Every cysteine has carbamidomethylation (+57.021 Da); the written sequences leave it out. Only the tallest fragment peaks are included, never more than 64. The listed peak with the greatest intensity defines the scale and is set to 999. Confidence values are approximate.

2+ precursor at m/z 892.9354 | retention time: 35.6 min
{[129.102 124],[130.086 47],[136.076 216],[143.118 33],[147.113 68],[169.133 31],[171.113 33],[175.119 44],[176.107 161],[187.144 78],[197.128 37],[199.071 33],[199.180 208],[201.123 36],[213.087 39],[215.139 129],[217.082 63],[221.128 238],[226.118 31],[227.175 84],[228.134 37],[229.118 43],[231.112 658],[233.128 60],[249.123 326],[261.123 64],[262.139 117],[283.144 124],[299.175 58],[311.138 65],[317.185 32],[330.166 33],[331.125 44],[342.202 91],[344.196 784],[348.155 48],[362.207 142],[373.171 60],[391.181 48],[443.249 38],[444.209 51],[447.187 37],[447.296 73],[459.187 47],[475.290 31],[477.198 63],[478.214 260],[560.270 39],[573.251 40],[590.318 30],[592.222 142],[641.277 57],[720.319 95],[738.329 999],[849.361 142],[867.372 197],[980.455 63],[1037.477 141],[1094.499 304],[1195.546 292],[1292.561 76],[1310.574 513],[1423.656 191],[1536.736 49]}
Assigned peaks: 147.113 [y1], 262.139 [y2], 391.181 [y3], 478.214 [y4], 641.277 [y5], 738.329 [y6], 867.372 [y7], 980.455 [y8], 1037.477 [y9], 1094.499 [y10], 1195.546 [y11], 1310.574 [y12], 1423.656 [y13], 1536.736 [y14], 249.123 [b2], 362.207 [b3], 475.290 [b4], 590.318 [b5], 129.102 [y1-H2O], 130.086 [y1-NH3], 373.171 [y3-H2O], 720.319 [y6-H2O], 849.361 [y7-H2O], 1292.561 [y12-H2O], 231.112 [b2-H2O], 344.196 [b3-H2O], 221.128 [a2], 447.296 [a4], 143.118 [internal-GI-CO], 171.113 [internal-GI], 187.144 [internal-TL-CO], 197.128 [internal-TL-H2O], 199.071 [internal-DT-H2O], 199.180 [internal-LI-CO], 201.123 [internal-ID-CO], 215.139 [internal-TL], 217.082 [internal-DT], 227.175 [internal-LI], 228.134 [internal-GGI], 229.118 [internal-ID], 233.128 [internal-PY-CO], 261.123 [internal-PY], 330.166 [internal-IDT], 331.125 [internal-DTGG], 342.202 [internal-LID], 348.155 [internal-PYS], 443.249 [internal-TLID], 477.198 [internal-EPYS], 592.222 [internal-PYSED], 136.076 [imm(Y)]
Top candidate: FTLIDTGGIEPYSEDK
Assignment confidence: secure, 99%
Modifications: none
Error: +2.6 ppm
Explained intensity: 91%
Bond coverage: 14 of 15
Taxon: Acetivibrio thermocellus
Neutral mass: 1783.856 Da
Stretches of unproven order: F1-T2

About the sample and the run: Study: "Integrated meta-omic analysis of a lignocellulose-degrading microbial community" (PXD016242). Conditions of this sample: organism: SEM1b microbial consortium (Ruminiclostridium thermocellum, Coprothermobacter proteolyticus, Methanothermobacter thermautotrophicus and others); material: cells from culture; medium: spruce cellulose medium; time: 13 h. Proteolysis was carried out with trypsin. Mass spectrometer Q Exactive, fragmentation HCD.